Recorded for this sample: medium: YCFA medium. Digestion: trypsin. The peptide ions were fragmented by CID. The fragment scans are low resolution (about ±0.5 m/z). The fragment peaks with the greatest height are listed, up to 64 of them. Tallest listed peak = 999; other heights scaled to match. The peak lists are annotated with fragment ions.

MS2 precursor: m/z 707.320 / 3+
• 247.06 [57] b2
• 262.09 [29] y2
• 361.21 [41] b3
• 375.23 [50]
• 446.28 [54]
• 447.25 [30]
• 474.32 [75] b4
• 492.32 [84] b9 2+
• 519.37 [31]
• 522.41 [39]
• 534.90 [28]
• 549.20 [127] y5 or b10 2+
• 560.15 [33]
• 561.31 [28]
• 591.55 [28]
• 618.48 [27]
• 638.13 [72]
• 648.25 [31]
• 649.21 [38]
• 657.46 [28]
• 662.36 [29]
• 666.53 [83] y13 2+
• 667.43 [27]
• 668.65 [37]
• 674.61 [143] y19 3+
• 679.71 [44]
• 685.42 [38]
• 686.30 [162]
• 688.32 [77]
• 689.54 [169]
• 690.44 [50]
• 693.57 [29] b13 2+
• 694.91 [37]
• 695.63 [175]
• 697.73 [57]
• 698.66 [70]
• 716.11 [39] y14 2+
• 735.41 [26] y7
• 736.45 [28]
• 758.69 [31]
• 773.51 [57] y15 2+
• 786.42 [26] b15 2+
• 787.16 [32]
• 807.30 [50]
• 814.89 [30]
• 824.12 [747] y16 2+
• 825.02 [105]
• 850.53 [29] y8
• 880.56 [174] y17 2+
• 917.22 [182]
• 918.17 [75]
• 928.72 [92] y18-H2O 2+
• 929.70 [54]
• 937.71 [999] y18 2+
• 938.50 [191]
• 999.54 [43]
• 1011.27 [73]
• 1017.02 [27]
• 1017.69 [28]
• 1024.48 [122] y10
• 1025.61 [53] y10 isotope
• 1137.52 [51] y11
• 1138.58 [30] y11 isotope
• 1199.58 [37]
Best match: VM(+15.99)NITDVGHLSSDADTGEDK, near certain
Chemical formula: C85H138N24O37S
Calculated monoisotopic mass: 2118.9375 Da
Explained intensity: 56%
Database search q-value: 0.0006
Measured neutral mass: 2118.938 Da
Order not fixed by the main ion series: G8-H9, A14-D15, T16-E18, D19-K20